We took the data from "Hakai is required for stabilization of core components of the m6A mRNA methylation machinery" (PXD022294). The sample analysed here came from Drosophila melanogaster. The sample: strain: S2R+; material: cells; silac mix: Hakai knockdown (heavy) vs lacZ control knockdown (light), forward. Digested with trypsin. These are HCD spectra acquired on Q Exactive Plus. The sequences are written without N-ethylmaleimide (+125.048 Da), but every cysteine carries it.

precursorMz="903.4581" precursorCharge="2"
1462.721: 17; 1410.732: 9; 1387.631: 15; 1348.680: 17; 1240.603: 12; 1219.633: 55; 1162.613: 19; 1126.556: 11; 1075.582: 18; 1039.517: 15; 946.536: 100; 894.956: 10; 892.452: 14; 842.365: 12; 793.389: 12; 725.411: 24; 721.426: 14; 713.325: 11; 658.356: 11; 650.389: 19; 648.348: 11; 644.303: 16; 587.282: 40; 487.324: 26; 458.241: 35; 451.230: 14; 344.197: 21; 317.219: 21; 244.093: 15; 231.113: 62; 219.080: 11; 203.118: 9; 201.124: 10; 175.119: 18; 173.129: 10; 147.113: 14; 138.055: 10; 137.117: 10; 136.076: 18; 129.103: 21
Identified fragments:
- y1+, 147.11
- y3+, 317.22
- y5+, 487.32
- y6+, 650.39
- y7+, 721.43
- y9+, 946.54
- y10+, 1075.58
- y11+, 1162.61
- y12+, 1219.63
- y13+, 1348.68
- y14+, 1462.72
- b2+, 231.11
- b3+, 344.20
- b4+, 458.24
- b5+, 587.28
- b6+, 644.30
- y1-H2O+, 129.10
- b7-H2O+, 713.33
- b8-H2O+, 842.37
- a2+, 203.12
- internal NE, 244.09
- imm. Y, 136.08
Best candidate: (+26)-FGLNEGSEPQAYGIGLK 85% or anything else 15%
Modifications: an acetaldehyde adduct on the N-terminus
Theoretical neutral mass: 1804.8996 Da
Explained intensity: 72%
Backbone bonds with an ion: 12 of 16
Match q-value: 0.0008
Measured neutral mass: 1804.902 Da
Order taken from the database: F1-G2, P9-Q10, G13-I14, G15-L16